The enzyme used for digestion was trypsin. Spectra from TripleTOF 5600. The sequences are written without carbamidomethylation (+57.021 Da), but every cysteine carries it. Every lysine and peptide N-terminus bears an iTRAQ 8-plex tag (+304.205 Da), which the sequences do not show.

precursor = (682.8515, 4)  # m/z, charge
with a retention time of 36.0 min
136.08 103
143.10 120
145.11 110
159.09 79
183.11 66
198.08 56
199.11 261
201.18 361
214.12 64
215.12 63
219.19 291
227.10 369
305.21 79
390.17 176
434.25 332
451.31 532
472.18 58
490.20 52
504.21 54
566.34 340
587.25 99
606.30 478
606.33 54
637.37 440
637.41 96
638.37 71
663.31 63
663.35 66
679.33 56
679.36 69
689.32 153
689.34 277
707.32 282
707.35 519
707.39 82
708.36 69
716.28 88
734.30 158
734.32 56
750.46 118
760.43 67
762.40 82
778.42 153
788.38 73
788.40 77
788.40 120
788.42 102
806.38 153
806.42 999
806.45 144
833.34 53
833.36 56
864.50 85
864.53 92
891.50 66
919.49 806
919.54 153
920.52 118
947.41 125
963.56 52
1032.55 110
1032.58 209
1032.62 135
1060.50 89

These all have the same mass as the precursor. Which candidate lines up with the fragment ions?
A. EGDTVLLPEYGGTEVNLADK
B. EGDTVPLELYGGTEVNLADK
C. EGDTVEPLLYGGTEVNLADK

It is A, EGDTVLLPEYGGTEVNLADK.

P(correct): 0.99
Fragment assignments:
immonium Y: 136.08
b1: 434.25
y1: 451.31
y2: 566.34
b3: 606.30
y3: 637.37
b4-H2O: 689.34
b4: 707.35
y4: 750.46
a5: 778.42
b5-H2O: 788.40
b5: 806.42
y5: 864.50
a6: 891.50
b6: 919.49
y6: 963.56
b7: 1032.58